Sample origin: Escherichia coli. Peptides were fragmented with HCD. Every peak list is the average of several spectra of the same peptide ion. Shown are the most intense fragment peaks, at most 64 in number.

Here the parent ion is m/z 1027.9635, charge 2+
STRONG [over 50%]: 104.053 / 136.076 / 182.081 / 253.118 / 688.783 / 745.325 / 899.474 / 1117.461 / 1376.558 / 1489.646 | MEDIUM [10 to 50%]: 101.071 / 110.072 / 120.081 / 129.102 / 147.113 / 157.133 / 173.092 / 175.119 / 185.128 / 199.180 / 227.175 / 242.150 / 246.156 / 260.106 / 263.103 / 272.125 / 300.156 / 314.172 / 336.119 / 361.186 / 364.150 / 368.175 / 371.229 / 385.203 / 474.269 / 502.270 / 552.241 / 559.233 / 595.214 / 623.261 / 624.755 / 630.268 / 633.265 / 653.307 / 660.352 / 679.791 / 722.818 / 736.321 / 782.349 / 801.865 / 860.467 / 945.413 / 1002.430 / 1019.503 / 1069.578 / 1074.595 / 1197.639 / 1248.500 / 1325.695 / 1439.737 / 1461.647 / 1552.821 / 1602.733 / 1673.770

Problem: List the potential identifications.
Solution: MVHN(+0.98)GIEYGDMQLIAEAY (confidence 99%)

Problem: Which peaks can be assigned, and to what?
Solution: 688.783 = b12++, 1376.558 = b12+, 1117.461 = b10+, 1489.646 = b13+, 745.325 = b13++, 182.081 = y1+, 253.118 = y2+, 104.053 = imm M, 136.076 = imm Y, 782.349 = b7+, 272.125 = int(AEA), 559.233 = b10++, 1248.500 = b11+, 300.156 = int(GIE), 101.071 = imm Q, 1602.733 = b14+, 260.106 = int(MQ), 185.128 = int(IA), 945.413 = b8+, 314.172 = int(IAE), 653.307 = b6+, 624.755 = b11++, 110.072 = imm H, 368.175 = b3+, 385.203 = int(IAEA), 1673.770 = b15+, 227.175 = int(LI), 199.180 = int(LI-CO), 336.119 = int(YGD), 242.150 = int(QL), 1002.430 = b9+, 736.321 = b13-H2O++, 364.150 = y3-H2O+, 1461.647 = a13+, 157.133 = int(IA-CO), 801.865 = b14++

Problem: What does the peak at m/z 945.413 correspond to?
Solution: The ion b8+ gives the peak at m/z 945.413; it corresponds to the first 8 residues (MVHNGIEY), charge 1+.

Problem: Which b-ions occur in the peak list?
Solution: b3, b6, b7, b8, b9, b10, b11, b12, b13, b14 and b15.

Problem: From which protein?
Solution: 6-phosphogluconate dehydrogenase, decarboxylating (gnd, P00350), residues 184 to 201.

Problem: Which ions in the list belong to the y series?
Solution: y1 and y2.